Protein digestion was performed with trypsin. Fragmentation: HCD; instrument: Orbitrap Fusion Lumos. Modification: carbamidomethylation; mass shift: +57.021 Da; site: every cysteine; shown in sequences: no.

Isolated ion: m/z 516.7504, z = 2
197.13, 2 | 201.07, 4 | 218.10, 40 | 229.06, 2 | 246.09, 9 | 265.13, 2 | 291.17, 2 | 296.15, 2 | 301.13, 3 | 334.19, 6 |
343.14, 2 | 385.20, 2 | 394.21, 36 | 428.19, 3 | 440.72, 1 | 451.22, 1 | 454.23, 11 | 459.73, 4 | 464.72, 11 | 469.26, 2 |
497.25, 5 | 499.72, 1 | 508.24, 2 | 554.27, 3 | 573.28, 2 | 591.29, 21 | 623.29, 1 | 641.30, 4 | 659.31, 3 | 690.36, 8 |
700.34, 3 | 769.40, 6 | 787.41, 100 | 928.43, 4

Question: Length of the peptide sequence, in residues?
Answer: It contains 9 residues.

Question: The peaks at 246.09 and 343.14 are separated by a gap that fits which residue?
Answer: The separation is 97.05, consistent with proline (P) at residue mass 97.05.

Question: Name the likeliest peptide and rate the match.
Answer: NMPVHYGSK 0.99

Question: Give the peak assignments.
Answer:
* 197.13 = internal PV
* 218.10 = a2
* 229.06 = b2-NH3
* 246.09 = b2
* 291.17 = y3
* 296.15 = y5^2+
* 301.13 = internal HY
* 334.19 = internal PVH
* 343.14 = b3
* 385.20 = y7-H2O^2+
* 394.21 = y7^2+
* 451.22 = y8-NH3^2+
* 454.23 = y4
* 459.73 = y8^2+
* 497.25 = internal PVHY
* 508.24 = parent-NH3^2+
* 554.27 = internal PVHYG
* 573.28 = y5-H2O
* 591.29 = y5
* 641.30 = internal PVHYGS
* 690.36 = y6
* 769.40 = y7-H2O
* 787.41 = y7

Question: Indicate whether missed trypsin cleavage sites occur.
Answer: None present.

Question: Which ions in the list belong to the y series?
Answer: y3, y4, y5, y6, y7 and y8.

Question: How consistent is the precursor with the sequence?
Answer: From the calculated m/z, 516.7502, an error of +0.4 ppm follows.

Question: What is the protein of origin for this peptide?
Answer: 2-oxoisovalerate dehydrogenase subunit alpha (CTHT_0043530, G0S8V2, Chaetomium thermophilum), residues 195 to 203.